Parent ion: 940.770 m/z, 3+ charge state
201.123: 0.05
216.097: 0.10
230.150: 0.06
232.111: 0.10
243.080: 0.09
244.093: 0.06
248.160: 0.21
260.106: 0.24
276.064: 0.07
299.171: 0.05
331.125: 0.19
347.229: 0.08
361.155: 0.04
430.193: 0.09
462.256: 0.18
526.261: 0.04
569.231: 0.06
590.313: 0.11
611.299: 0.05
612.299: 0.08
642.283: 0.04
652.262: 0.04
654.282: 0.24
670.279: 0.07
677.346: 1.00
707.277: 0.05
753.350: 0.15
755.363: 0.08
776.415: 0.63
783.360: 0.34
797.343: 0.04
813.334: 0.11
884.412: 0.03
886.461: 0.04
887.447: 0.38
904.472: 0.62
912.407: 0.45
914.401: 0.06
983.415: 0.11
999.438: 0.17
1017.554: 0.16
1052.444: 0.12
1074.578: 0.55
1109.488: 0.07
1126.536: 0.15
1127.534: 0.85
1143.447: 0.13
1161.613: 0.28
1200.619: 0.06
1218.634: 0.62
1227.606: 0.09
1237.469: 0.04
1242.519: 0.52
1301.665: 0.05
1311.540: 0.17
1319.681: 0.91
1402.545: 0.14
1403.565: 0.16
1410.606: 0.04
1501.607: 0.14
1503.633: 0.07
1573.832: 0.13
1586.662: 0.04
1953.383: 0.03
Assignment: VC[Carbamidomethyl]WSHLESQDC[Carbamidomethyl]VTGSGIQVSQDVTK
Estimated confidence: 0.99
Next best: n/a
Modified residues: carbamidomethylation on C2 and carbamidomethylation on C11 | Chemical formula: C117H186N34O43S2 | Intensity explained: 74% | Protein match: Putative chaperone binding protein (A0A3Q0KC80) | Location: 86-110 | Organism: Schistosoma mansoni | Measured neutral mass: 2819.288 Da | Residues whose order the peaks leave open: V1-C2, W3-H5, Q9-D10, T24-K25
Identified fragments: 201.123: internal VT, 216.097: internal SQ, 230.150: y2-H2O, 232.111: a2, 244.093: internal QD, 248.160: y2, 260.106: b2, 276.064: internal DC[Carbamidomethyl], 299.171: internal GIQ, 331.125: internal SQD, 347.229: y3, 361.155: internal C[Carbamidomethyl]VT, 430.193: internal VSQD, 462.256: y4, 590.313: y5, 642.283: a5, 652.262: b5-H2O, 670.279: b5, 677.346: y6, 755.363: a6, 776.415: y7, 783.360: b6, 884.412: a7, 886.461: y8-H2O, 887.447: y8-NH3, 904.472: y8, 912.407: b7, 999.438: b8, 1017.554: y9, 1074.578: y10, 1109.488: b9-H2O, 1161.613: y11, 1200.619: y12-H2O, 1218.634: y12, 1242.519: b10, 1301.665: y13-H2O, 1319.681: y13, 1402.545: b11, 1501.607: b12

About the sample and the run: Sample from Schistosoma mansoni. Recorded for this sample: material: esophageal fragment; time: adult, 45 days after mouse infection. Digestion enzyme: trypsin.